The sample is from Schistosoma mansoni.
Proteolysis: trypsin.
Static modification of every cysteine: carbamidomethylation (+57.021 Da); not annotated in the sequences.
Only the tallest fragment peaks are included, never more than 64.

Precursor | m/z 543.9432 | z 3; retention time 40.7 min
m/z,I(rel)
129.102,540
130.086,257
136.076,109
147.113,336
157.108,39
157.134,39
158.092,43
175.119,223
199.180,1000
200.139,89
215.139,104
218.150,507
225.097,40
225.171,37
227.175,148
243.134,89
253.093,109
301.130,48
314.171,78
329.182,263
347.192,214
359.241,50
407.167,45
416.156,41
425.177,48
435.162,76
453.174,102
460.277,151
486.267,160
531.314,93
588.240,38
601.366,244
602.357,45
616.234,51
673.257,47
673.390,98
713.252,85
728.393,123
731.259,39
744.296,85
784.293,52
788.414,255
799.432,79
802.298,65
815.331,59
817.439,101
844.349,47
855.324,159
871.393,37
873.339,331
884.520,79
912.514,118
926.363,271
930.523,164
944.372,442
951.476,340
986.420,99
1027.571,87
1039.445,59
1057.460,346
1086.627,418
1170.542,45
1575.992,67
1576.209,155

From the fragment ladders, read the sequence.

The neutral mass is 1628.808 Da for the 3+ precursor at m/z 543.9432.

Beginning at water plus a proton (19.018), read the y ions from the C-terminus:
y1 147.113: +128.095 = K
y2 218.150: +71.037 = A
y3 347.192: +129.042 = E
y4 460.277: +113.085 = L/I
y5 531.314: +71.037 = A
y6 602.357: +71.043 = A
y7 673.390: +71.033 = A
y8 788.414: +115.024 = D
y9 951.476: +163.062 = Y
Remainder from the last y ion to MH+: 678.34 = a gap of unknown composition

The b series is read from the N-terminus and starts from a proton (1.007):
b2 227.175: +226.168 = tentatively L/I + L/I
b? 1170.542: +943.367 = a gap of unknown composition

Given the precursor mass, the b ion at 227.175 and the y ion at 951.476 break bonds that are 452.17 apart: a gap of unknown composition

Sequence with mass gaps: {226.168}{452.17}YDAAALEAK. Leu and Ile weigh the same, so both are written L.

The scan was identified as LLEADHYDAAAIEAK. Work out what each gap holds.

The gap of 226.168 is LL, calculated 226.168.
The gap of 452.17 is EADH, calculated 452.166.
The peptide's calculated mass is 1628.805 Da.

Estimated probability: 99%
Marked peaks: 147.113 (y(1)+) | 218.150 (y(2)+) | 347.192 (y(3)+) | 460.277 (y(4)+) | 531.314 (y(5)+) | 602.357 (y(6)+) | 673.390 (y(7)+) | 788.414 (y(8)+) | 951.476 (y(9)+) | 227.175 (b(2)+) | 1170.542 (b(11)+) | 129.102 (y(1)-H2O+) | 130.086 (y(1)-NH3+) | 200.139 (y(2)-H2O+) | 329.182 (y(3)-H2O+) | 199.180 (a(2)+) | 314.171 (int(LEA)) | 416.156 (int(DHY)) | 453.174 (int(EADH)) | 136.076 (Imm-Y)
Probable second peptide in the scan: RLTDLEALR (2+), giving 175.119 (y(1)+) | 359.241 (y(3)+) | 486.267 (b(4)+) | 601.366 (y(5)+) | 728.393 (b(6)+) | 799.432 (b(7)+) | 817.439 (y(7)+) | 912.514 (b(8)+) | 930.523 (y(8)+)